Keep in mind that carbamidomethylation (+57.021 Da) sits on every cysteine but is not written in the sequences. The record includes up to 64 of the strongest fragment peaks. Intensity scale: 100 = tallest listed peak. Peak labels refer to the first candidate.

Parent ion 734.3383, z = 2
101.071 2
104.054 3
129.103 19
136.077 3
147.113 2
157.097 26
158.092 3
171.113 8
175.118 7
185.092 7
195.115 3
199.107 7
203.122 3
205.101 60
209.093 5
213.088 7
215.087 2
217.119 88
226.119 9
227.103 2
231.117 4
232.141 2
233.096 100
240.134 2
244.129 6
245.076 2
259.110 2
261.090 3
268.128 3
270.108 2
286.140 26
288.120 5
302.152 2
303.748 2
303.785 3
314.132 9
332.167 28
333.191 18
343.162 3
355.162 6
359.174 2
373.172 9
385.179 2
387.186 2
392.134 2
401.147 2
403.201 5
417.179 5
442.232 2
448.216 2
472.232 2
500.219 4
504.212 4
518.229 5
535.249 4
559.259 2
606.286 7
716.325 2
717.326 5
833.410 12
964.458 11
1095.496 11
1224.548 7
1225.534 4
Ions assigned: 175.12 y1 | 232.14 y2 | 333.19 y3 | 448.22 y4 | 535.25 y5 | 606.29 y6 | 833.41 y8 | 964.46 y9 | 1095.50 y10 | 1224.55 y11 | 244.13 b2 | 373.17 b3 | 504.21 b4 | 158.09 y1-NH3 | 518.23 y5-NH3 | 716.33 y7-H2O | 717.33 y7-NH3 | 226.12 b2-H2O | 227.10 b2-NH3 | 355.16 b3-H2O | 359.17 MVQ internal | 392.13 EMM internal | 101.07 immonium Q | 104.05 immonium M
ID: DKEMMVQASDTGR
Assignment confidence: 0.90
Modified residues: none
Elemental formula: C57H98N18O23S2
Precursor error: +8.6 ppm
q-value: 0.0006
Protein match: Karst, isoform E (kst, A8JNJ6)
Protein's organism: Drosophila melanogaster
Neutral mass: 1466.662 Da
Residues the ladder does not order: D1-K2, V6-Q7

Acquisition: The sample was obtained from Drosophila melanogaster. Experimental condition: extract: affinity pull-down. Proteolysis: trypsin. Fragmentation was carried out by HCD, with Q Exactive as the instrument.